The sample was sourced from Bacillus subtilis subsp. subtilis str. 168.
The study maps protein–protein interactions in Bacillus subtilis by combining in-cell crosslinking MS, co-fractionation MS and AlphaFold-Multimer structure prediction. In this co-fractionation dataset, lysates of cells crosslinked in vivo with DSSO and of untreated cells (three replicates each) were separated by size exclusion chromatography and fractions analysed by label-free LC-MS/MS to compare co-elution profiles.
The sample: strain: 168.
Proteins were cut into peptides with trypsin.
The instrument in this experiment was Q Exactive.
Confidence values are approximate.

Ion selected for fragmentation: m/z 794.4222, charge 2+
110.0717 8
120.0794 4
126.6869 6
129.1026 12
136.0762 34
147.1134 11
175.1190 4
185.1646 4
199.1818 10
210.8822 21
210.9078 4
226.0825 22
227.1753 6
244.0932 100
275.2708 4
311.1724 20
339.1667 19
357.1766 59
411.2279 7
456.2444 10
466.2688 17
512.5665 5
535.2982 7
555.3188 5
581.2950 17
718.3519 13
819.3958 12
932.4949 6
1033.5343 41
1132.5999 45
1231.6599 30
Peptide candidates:
- ENIVVTLTHN[+0.9840]GYVK: 99%
Mods: deamidation on N10 | Molecular formula: C71H114N18O23 | Calculated monoisotopic mass: 1586.8304 Da | Matched intensity: 82% | Backbone bonds with an ion: 10 of 13 | Protein match: DNA gyrase subunit A (gyrA, P05653) | Measured neutral mass: 1586.830 Da | Order not shown by the fragments: E1-N2, G11-V13
Annotation:
244.09  b2
357.18  b3
1132.60  y10
1033.53  y9
136.08  immonium Y
1231.66  y11
226.08  b2-H2O
339.17  b3-H2O
466.27  y4
581.30  y5
718.35  y6
129.10  y1-H2O
819.40  y7
147.11  y1
456.24  b4
110.07  immonium H
932.49  y8
555.32  b5